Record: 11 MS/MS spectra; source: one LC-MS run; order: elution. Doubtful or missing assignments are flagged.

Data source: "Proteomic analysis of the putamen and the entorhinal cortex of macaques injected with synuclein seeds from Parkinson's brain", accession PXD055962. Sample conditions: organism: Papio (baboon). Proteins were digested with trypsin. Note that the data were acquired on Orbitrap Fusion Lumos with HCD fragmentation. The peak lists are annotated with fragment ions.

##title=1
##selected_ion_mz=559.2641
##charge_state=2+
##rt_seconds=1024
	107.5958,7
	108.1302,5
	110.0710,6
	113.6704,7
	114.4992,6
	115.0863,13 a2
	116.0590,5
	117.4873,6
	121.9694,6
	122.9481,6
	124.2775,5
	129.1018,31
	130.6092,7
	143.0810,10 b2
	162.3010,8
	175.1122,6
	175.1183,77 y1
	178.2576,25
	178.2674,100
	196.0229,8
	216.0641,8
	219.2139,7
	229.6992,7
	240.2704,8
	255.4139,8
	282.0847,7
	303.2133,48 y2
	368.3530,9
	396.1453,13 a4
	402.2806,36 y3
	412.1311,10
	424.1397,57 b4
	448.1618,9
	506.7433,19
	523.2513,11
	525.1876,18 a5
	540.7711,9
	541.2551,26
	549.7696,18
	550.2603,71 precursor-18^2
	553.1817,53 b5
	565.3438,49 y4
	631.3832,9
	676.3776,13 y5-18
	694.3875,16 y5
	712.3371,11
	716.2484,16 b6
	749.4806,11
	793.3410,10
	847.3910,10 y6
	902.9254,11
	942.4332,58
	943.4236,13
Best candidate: AAQEEYVKR with an aluminium ion in place of three protons (+23.958 Da) (unlocalised) (0.90)

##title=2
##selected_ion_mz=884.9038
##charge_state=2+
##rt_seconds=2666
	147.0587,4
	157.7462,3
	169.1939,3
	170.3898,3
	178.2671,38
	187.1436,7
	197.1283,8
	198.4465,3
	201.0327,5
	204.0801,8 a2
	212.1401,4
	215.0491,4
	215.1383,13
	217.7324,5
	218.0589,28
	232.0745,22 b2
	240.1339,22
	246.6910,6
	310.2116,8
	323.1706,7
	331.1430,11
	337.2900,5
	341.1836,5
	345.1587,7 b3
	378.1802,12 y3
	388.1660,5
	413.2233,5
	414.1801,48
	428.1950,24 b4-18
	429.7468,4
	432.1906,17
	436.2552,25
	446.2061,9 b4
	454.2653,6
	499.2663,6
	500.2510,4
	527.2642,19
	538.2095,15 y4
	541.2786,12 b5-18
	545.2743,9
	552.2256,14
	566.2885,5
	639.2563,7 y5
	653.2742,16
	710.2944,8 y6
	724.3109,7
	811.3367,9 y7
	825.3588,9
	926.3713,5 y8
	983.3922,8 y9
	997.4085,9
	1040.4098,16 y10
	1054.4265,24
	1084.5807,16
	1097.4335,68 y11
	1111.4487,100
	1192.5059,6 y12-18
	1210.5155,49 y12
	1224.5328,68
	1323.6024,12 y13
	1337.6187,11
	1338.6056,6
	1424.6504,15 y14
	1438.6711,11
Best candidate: GC(+71.04)ITIIGGGDTATC(+57.02)C(+57.02)AK (0.75)

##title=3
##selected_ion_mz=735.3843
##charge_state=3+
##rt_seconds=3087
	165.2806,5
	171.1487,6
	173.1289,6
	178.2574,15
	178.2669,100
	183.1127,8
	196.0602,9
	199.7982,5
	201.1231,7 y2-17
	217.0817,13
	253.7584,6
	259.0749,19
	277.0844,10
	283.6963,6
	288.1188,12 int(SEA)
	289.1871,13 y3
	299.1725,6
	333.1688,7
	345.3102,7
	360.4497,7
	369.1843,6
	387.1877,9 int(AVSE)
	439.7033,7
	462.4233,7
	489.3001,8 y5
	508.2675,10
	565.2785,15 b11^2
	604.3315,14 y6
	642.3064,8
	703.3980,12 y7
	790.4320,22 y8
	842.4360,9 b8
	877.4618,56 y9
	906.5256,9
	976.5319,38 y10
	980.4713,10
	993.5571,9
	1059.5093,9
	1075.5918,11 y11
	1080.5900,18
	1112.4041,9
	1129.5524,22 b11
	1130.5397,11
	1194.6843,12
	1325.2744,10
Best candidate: TKEQANAVSEAVVSSVN(+0.98)TVAAK (0.90)

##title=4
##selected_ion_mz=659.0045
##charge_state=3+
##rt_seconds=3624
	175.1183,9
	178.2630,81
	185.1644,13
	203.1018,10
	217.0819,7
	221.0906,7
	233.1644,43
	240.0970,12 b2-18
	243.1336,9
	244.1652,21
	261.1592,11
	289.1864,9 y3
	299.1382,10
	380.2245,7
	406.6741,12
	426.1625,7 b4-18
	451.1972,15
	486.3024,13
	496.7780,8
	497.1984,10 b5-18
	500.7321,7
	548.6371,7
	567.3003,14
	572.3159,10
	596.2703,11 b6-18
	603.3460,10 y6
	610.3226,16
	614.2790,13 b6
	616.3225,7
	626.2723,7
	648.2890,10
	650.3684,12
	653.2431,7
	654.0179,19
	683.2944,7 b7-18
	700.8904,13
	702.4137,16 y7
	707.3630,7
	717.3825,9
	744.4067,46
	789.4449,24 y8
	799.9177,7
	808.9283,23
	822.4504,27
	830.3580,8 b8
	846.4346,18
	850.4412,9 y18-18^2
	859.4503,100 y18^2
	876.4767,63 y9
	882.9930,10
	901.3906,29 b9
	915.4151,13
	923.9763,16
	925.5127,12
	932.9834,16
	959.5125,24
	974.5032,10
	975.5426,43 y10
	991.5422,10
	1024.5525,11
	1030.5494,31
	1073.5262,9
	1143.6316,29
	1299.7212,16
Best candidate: EQAN(+0.98)AVSEAVVSSVNTVAAK (0.95)

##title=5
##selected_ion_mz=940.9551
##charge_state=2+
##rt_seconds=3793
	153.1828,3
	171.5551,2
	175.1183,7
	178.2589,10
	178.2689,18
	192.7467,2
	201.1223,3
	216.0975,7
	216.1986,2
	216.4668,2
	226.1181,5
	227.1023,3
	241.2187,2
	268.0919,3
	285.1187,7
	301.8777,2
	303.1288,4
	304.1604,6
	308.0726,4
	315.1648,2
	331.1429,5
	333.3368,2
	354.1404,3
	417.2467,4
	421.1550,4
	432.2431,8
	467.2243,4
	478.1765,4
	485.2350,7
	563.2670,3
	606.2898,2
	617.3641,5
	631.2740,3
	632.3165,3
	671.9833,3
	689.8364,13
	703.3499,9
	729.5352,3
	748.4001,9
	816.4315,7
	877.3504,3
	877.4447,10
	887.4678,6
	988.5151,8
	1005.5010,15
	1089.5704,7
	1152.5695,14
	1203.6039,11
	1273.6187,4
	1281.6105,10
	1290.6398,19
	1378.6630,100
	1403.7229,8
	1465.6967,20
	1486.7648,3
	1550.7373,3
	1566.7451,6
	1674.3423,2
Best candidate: not identified

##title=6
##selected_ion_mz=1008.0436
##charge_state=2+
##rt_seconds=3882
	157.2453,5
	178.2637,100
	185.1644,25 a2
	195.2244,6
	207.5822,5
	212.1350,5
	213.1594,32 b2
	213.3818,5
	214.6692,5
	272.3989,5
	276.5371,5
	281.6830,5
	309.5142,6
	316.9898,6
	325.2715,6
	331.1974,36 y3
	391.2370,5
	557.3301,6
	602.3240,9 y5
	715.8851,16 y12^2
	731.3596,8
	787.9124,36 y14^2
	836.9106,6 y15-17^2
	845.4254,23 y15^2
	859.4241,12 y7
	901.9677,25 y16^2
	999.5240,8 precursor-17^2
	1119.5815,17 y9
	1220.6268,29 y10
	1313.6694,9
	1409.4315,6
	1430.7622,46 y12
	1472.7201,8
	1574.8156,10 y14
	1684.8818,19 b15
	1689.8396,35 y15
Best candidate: LVIN(+0.98)GSPITIFQERDPSK (0.99)

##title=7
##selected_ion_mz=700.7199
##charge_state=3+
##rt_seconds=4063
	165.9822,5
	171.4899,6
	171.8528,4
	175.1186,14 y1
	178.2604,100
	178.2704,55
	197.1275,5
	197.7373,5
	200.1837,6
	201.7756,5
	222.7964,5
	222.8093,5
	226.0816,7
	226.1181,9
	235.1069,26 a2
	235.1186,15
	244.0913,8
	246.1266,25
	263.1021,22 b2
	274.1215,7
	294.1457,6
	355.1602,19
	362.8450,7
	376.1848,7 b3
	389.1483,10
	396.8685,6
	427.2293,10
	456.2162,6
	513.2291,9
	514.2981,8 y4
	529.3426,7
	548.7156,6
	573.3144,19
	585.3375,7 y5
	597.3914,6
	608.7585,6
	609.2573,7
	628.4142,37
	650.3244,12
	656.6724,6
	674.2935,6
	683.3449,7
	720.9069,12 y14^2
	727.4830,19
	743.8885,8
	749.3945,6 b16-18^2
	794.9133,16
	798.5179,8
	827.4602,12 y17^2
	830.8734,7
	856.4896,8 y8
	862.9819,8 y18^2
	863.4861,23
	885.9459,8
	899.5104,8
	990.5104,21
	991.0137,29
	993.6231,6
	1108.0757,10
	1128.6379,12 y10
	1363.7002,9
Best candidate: DFLAGGVAAAVSK(+57.02)TAVAPIER (0.40)

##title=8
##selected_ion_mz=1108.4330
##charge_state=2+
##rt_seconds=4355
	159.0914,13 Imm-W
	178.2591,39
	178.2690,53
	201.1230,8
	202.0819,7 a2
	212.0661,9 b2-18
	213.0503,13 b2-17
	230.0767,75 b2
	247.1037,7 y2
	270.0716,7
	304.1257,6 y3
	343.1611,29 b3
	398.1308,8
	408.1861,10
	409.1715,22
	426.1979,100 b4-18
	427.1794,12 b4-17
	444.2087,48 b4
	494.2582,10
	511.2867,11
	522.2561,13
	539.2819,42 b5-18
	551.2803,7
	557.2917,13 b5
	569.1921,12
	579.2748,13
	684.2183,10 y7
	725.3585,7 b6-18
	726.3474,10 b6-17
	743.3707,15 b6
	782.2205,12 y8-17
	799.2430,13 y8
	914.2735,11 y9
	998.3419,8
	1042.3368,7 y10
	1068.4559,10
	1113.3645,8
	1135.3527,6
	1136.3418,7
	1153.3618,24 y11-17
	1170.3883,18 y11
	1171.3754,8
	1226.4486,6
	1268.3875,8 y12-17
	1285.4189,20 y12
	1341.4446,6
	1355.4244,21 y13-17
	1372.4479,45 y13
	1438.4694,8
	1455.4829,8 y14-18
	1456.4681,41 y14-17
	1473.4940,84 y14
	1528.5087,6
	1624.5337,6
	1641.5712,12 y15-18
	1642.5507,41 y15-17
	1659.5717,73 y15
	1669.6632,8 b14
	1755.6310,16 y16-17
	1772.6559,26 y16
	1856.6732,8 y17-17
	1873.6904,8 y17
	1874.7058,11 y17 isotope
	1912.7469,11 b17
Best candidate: DNLTLWTSDQQDDDGGEGNN + a sodium ion in place of a proton (+21.982 Da) (site open) (0.90)

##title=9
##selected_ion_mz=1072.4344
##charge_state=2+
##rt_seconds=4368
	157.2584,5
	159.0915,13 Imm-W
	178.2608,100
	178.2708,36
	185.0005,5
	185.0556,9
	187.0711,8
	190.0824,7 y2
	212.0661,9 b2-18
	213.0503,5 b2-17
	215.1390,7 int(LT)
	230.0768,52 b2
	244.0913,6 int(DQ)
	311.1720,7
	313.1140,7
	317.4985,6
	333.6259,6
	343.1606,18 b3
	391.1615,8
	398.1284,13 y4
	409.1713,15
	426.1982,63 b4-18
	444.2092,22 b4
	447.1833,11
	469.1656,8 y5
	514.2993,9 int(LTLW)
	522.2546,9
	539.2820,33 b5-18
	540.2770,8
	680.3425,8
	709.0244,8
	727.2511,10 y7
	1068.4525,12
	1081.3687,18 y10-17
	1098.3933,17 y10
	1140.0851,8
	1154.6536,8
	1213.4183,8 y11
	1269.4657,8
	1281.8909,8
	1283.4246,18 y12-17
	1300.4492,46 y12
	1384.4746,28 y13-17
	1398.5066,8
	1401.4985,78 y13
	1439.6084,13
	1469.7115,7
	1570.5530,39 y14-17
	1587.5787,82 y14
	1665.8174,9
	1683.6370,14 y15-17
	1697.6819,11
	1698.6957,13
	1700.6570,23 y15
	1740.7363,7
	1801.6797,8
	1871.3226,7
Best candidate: DNLTLWTSDQQDEEAGEGN with a sodium ion in place of a proton (+21.982 Da); the site is not settled (0.90)

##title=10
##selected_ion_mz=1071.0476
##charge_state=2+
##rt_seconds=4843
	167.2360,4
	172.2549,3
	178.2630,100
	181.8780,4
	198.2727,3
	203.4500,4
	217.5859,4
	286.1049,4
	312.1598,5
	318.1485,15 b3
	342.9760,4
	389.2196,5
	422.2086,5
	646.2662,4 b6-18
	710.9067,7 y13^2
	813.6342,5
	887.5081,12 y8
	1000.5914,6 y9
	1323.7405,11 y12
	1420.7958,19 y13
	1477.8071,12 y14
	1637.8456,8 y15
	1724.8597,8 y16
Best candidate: M(+15.99)GLVSC(+57.02)GPPPELPLAQVFGR (0.90)

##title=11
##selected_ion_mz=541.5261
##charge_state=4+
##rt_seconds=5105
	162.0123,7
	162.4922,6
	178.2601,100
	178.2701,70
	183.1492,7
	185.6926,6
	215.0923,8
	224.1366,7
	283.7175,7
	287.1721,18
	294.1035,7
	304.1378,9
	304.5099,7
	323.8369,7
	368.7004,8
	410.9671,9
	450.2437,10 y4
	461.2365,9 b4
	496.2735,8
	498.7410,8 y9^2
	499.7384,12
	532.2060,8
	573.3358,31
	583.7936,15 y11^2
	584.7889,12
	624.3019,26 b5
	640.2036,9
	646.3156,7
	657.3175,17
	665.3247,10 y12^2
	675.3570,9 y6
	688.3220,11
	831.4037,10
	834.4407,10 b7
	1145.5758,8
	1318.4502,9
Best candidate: SPYLYPLYGLGELPQGFAR plus a sodium ion in place of a proton (+21.982 Da), site not determined (0.40)